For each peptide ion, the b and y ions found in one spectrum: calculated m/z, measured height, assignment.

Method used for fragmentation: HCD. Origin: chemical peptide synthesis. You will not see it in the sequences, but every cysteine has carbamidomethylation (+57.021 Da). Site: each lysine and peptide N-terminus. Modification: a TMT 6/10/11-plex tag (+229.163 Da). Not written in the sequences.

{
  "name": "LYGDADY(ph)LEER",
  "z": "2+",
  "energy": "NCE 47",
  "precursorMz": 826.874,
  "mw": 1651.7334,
  "masses": [175.119,304.162,343.254,433.204,506.318,546.288,563.339,678.366,749.403,789.318,864.430,975.382,1107.460,1147.430],
  "heights": [100,64,59,8,13,5,6,29,5,9,31,4,1,1],
  "ion": ["y1+","y2+","b1+","y3+","b2+","y4+","b3+","b4+","b5+","y5+","b6+","y7+","b7+","y9+"]
}

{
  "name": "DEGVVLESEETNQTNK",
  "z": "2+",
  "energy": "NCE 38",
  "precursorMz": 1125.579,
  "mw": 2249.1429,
  "masses": [345.197,376.276,474.240,490.319,531.261,591.366,630.330,719.425,729.398,833.468,842.482,934.516,971.525,1058.557,1063.558,1187.599,1192.601,1279.633,1316.642,1408.675,1417.690,1521.759,1531.733],
  "heights": [62,34,38,26,78,22,100,10,69,6,24,10,22,5,6,5,3,6,4,3,2,2,2],
  "ion": ["b1+","y1+","b2+","y2+","b3+","y3+","b4+","y4+","b5+","y5+","b6+","y6+","b7+","b8+","y7+","b9+","y8+","y9+","b10+","y10+","b11+","y11+","b12+"]
}

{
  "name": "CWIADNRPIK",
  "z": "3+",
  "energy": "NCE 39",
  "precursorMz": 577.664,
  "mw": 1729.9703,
  "masses": [293.710,376.276,390.201,428.782,489.360,521.814,573.290,576.280,586.413,671.396,689.364,760.401,875.428],
  "heights": [4,57,19,100,8,3,10,19,40,6,15,8,32],
  "ion": ["y3++","y1+","b1+","y5++","y2+","y7++","b7++","b2+","y3+","y9++","b3+","b4+","b5+"]
}